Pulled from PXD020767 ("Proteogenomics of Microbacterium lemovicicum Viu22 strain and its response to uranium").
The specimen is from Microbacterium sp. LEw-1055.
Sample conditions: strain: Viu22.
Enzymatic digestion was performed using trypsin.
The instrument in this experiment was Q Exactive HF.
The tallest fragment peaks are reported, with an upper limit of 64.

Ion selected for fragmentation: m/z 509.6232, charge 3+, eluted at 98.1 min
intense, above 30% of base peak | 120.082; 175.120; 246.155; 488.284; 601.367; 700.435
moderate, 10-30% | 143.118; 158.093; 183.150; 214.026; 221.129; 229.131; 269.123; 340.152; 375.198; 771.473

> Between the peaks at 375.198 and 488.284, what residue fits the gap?
The gap equals 113.086 and corresponds to leucine or isoleucine (L/I), which has a residue mass of 113.084.

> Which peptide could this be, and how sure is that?
AGLSAQEVAVLLEAR (confidence 0.99)

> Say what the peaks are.
158.09 y1-17; 175.12 y1; 229.13 y2-17; 246.16 y2; 375.20 y3; 488.28 y4; 601.37 y5; 700.44 y6; 771.47 y7

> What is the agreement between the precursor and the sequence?
Theoretical m/z = 509.6227, thus error = +0.9 ppm.